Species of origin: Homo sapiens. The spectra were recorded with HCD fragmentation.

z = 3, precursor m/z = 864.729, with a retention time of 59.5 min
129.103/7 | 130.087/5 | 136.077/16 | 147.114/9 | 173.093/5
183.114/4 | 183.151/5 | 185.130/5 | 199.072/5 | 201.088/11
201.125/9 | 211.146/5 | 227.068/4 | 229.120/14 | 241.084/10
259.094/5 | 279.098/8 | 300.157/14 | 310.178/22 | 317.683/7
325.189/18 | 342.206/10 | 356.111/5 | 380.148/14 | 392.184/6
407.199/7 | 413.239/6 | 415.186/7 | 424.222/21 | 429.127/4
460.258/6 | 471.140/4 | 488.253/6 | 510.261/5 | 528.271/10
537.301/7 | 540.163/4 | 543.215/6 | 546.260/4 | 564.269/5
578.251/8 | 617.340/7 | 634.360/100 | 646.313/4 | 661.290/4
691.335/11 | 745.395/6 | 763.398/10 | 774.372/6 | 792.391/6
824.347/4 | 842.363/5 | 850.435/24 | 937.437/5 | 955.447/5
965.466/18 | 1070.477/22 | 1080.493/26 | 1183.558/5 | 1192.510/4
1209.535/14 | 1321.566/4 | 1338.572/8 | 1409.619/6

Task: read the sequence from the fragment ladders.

At charge 3+, a precursor m/z of 864.729 gives a neutral mass of 2591.165 Da.

y series, read from the C-terminus, starting from water plus a proton (19.018):
y1 147.114: +128.096 = K
y2 310.178: +163.064 = Y
y3 424.222: +114.044 = N
y4 537.301: +113.079 = L/I
y5 634.360: +97.059 = P
y6 763.398: +129.038 = E
y7 850.435: +87.037 = S
y8 965.466: +115.031 = D
y9 1080.493: +115.027 = D
y10 1209.535: +129.042 = E
y11 1338.572: +129.037 = E
y12 1409.619: +71.047 = A
Final y -> MH+: 1182.55 = a gap of unknown composition

b ions in order from the N-terminus, measured from a proton (1.007):
b2 229.120: +228.113 = a gap consistent with D + L/I, or E + V, or M + P
b3 342.206: +113.086 = L/I
b4 413.239: +71.033 = A
b5 528.271: +115.032 = D
b6 691.335: +163.064 = Y
b7 792.391: +101.056 = T
b8 955.447: +163.056 = Y
b9 1070.477: +115.030 = D
b10 1183.558: +113.081 = L/I

Result: {228.113}LADYTYDLAEEDDSEPLNYK, incomplete where a mass is shown. Any L could be I.

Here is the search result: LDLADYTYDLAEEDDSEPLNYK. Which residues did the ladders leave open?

LD accounts for the 228.113 gap (calc. 228.111).
Its calculated mass is 2591.144 Da, and the precursor gives 2591.165.

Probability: 99%
Identified fragments:
  147.114 y1
  310.178 y2
  424.222 y3
  537.301 y4
  634.360 y5
  317.683 y5 2+
  763.398 y6
  850.435 y7
  965.466 y8
  1080.493 y9
  1209.535 y10
  1338.572 y11
  1409.619 y12
  229.120 b2
  342.206 b3
  413.239 b4
  528.271 b5
  691.335 b6
  792.391 b7
  955.447 b8
  1070.477 b9
  1183.558 b10
  129.103 y1-H2O
  130.087 y1-NH3
  407.199 y3-NH3
  617.340 y5-NH3
  745.395 y6-H2O
  1192.510 y10-NH3
  1321.566 y11-NH3
  510.261 b5-H2O
  774.372 b7-H2O
  937.437 b8-H2O
  201.125 a2
  173.093 internal AE-CO
  183.151 internal PL-CO
  185.130 internal LA
  201.088 internal AE
  211.146 internal PL
  241.084 internal EE-H2O
  259.094 internal EE
  279.098 internal DY
  300.157 internal DLA
  325.189 internal PLN
  380.148 internal DYT
  392.184 internal YDL
  415.186 internal DLAD
  488.253 internal PLNY
  543.215 internal DYTY
  136.077 imm. Y